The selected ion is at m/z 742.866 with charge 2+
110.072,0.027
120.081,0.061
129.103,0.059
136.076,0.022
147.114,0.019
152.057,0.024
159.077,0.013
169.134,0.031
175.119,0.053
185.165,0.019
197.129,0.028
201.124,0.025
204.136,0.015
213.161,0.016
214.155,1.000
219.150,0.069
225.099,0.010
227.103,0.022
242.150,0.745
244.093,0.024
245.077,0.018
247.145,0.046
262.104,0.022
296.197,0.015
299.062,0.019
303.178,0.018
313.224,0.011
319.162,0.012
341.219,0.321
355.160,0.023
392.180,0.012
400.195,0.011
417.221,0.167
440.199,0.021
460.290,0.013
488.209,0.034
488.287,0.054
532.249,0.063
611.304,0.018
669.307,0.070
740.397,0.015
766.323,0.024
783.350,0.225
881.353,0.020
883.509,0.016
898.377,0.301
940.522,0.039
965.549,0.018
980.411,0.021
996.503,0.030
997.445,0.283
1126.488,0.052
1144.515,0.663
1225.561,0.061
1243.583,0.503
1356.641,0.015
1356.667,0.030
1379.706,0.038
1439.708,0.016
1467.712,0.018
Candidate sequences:
- (+57.02)-ALVFVDNHDNQR (probable)
Molecular formula: C63H97N21O21; Calculated monoisotopic mass: 1483.7168 Da; Matched intensity: 87%; Neutral mass: 1483.717 Da; Order taken from the database: none
Peaks accounted for:
110.072,0.027 [H immonium]
120.081,0.061 [F immonium]
129.103,0.059 [?]
136.076,0.022 [?]
147.114,0.019 [?]
152.057,0.024 [?]
159.077,0.013 [?]
169.134,0.031 [?]
175.119,0.053 [y1]
185.165,0.019 [internal-LV-CO]
197.129,0.028 [?]
201.124,0.025 [?]
204.136,0.015 [?]
213.161,0.016 [internal-LV]
214.155,1.000 [a2]
219.150,0.069 [internal-VF-CO]
225.099,0.010 [?]
227.103,0.022 [?]
242.150,0.745 [b2]
244.093,0.024 [?]
245.077,0.018 [?]
247.145,0.046 [internal-VF]
262.104,0.022 [?]
296.197,0.015 [?]
299.062,0.019 [?]
303.178,0.018 [y2]
313.224,0.011 [a3]
319.162,0.012 [?]
341.219,0.321 [b3]
355.160,0.023 [?]
392.180,0.012 [y6²⁺]
400.195,0.011 [y3-NH3]
417.221,0.167 [y3]
440.199,0.021 [?]
460.290,0.013 [a4]
488.209,0.034 [?]
488.287,0.054 [b4]
532.249,0.063 [y4]
611.304,0.018 [?]
669.307,0.070 [y5]
740.397,0.015 [?]
766.323,0.024 [y6-NH3]
783.350,0.225 [y6]
881.353,0.020 [y7-NH3]
883.509,0.016 [?]
898.377,0.301 [y7]
940.522,0.039 [?]
965.549,0.018 [?]
980.411,0.021 [y8-NH3]
996.503,0.030 [?]
997.445,0.283 [y8]
1126.488,0.052 [?]
1144.515,0.663 [y9]
1225.561,0.061 [y10-H2O]
1243.583,0.503 [y10]
1356.641,0.015 [?]
1356.667,0.030 [y11]
1379.706,0.038 [?]
1439.708,0.016 [?]
1467.712,0.018 [?]

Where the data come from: Species: Mus musculus. Sample conditions: strain: NOD; material: pancreatic islets. Digestion of the proteins employed trypsin. Acquisition was done on timsTOF. Multiply charged fragments may be listed at their singly charged m/z, since the data were charge-deconvoluted.